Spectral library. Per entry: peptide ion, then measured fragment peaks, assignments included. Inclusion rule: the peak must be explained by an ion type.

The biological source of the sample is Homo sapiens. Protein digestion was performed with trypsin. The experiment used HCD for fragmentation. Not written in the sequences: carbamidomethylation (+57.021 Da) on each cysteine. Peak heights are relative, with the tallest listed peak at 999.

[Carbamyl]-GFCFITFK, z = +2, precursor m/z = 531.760
101.035 = 25 b1
120.081 = 999 Imm-F
129.102 = 121 y1-H2O
130.086 = 89 y1-NH3
133.043 = 226 Imm-C(cam)
147.113 = 197 y1
215.139 = 22 internal IT
220.108 = 13 a2
233.165 = 25 internal FI-CO
248.103 = 83 b2
261.160 = 29 internal FI
276.171 = 25 y2-H2O
280.112 = 109 internal FC-CO
294.181 = 177 y2
308.106 = 145 internal FC
344.197 = 39 internal FIT-H2O
362.207 = 36 internal FIT
395.229 = 314 y3
399.205 = 20 y6-H2O^2
408.135 = 46 b3
408.210 = 51 y6^2
421.190 = 61 internal CFI
455.173 = 15 internal FCF
481.744 = 14 y7^2
490.303 = 19 y4-H2O
508.314 = 153 y4
522.238 = 35 internal CFIT
655.381 = 296 y5
797.399 = 14 y6-H2O
798.386 = 25 y6-NH3
815.412 = 348 y6
962.478 = 17 y7
Conf.: 99%

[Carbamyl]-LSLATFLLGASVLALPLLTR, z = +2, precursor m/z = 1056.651
120.081 = 251 Imm-F
129.102 = 74 a1
175.119 = 140 y1
183.149 = 44 internal LP-CO
185.129 = 37 internal LA
201.124 = 59 internal SL
211.144 = 50 internal LP
226.119 = 64 b2-H2O
227.177 = 42 internal LL
242.150 = 42 internal LGA
244.129 = 64 b2
276.167 = 64 y2
339.205 = 137 b3-H2O
357.213 = 202 b3
389.249 = 55 y3
428.251 = 299 b4
511.289 = 562 b5-H2O
529.299 = 221 b5
599.388 = 835 y5
658.356 = 999 b6-H2O
676.367 = 276 b6
712.472 = 558 y6
783.510 = 480 y7
789.450 = 531 b7
896.595 = 533 y8
902.537 = 239 b8
959.556 = 218 b9
995.667 = 199 y9
1030.594 = 136 b10
1082.696 = 344 y10
1153.729 = 190 y11
1210.754 = 827 y12
1323.839 = 270 y13
1436.922 = 128 y14
Conf.: 99%

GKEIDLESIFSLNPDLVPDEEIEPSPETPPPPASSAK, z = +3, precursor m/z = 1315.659
185.092 = 52 internal PS
201.123 = 49 y2-NH3
213.086 = 106 internal PD
227.102 = 52 internal EP
326.170 = 130 internal PDL
328.150 = 109 internal PET
342.129 = 103 internal PDE
374.120 = 54 internal DEE
392.212 = 43 y4
426.235 = 73 y9^2
440.214 = 53 internal LNPD
471.170 = 278 internal PDEE
512.237 = 52 internal PSPET
543.279 = 32 b5
560.302 = 78 y6
589.806 = 59 y12^2
656.363 = 46 b6
657.354 = 215 y7
713.296 = 120 internal PDEEIE
754.407 = 211 y8
851.458 = 999 y9
872.437 = 72 b8
952.512 = 86 y10
967.509 = 62 b9-H2O
985.523 = 73 b9
1132.592 = 68 b10
1178.600 = 187 y12
1265.640 = 57 y13
1332.713 = 62 b12
1362.685 = 329 y14
1363.684 = 331 y26^2
1446.763 = 84 b13
1447.769 = 85 b13+i
1491.745 = 88 y15
1871.004 = 35 b17
Conf.: 99%